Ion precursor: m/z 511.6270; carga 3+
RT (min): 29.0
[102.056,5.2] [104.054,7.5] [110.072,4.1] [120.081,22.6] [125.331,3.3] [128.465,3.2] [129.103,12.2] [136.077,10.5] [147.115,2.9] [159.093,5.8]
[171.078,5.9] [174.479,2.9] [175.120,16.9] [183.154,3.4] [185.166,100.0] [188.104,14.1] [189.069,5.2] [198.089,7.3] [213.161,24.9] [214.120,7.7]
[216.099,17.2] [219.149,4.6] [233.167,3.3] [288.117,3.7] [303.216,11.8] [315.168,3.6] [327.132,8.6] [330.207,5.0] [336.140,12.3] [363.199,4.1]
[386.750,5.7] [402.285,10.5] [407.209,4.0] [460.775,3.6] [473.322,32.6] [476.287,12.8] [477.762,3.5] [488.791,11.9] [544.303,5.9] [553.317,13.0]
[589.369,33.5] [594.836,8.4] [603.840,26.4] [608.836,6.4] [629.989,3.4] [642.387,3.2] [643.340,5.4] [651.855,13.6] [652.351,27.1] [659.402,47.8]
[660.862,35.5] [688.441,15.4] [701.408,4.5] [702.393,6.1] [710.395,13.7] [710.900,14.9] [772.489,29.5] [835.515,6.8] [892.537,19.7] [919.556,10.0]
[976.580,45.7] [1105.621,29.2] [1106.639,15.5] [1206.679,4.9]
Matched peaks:
m/z 175.120: y1+ +R
m/z 303.216: y2+ +K
m/z 402.285: y3+ +V
m/z 473.322: y4+ +A
m/z 659.402: y5+ +W
m/z 330.207: y5++
m/z 772.489: y6+ +L
m/z 386.750: y6++
m/z 919.556: y7+ +F
m/z 976.580: y8+ +G
m/z 488.791: y8++
m/z 1105.621: y9+ +E
m/z 553.317: y9++
m/z 1206.679: y10+ +T
m/z 603.840: y10++
m/z 660.862: y11++ +N
m/z 710.395: y12++ +V
m/z 213.161: b2+ +IV
m/z 544.303: y9-H2O++
m/z 594.836: y10-H2O++
m/z 651.855: y11-H2O++
m/z 652.351: y11-NH3++
m/z 185.166: a2+
m/z 188.104: int. NT-CO
m/z 198.089: int. NT-H2O
m/z 214.120: int. VN
m/z 216.099: int. NT
m/z 315.168: int. VNT
m/z 102.056: immonium E
m/z 120.081: immonium F
m/z 159.093: immonium W
m/z 710.900: y12++ M+1
Candidate: IVNTEGFLWAVKR - almost certain, 99%
Chemical formula: C72H113N19O18
Theoretical neutral mass: 1531.8511 Da
Share of listed intensity explained: 72%
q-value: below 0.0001
Source protein: Isocitrate dehydrogenase [NADP] (DEACI_0879, A0A8S0XVD0)
Measured neutral mass: 1531.859 Da
Stretches of unproven order: none
Probably mixed in: MGFVIITSR/2 at m/z 512.29, with b2+ 189.069, b3+ 336.140, y3+ 363.199, y4+ 476.287, y5+ 589.369, y6+ 688.441, y7+ 835.515, y8+ 892.537

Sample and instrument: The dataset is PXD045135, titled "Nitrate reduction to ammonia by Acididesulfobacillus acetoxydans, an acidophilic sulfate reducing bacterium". The analysed material came from Acididesulfobacillus acetoxydans. Recorded for this sample: strain: DSM 29876; material: cells; medium: anoxic basal medium with glycerol and yeast extract; time: mid-exponential phase; treatment: nitrate as electron acceptor (20 mM nitrate). The enzyme used for digestion was trypsin. Run on Orbitrap Exploris 480, fragmented with HCD.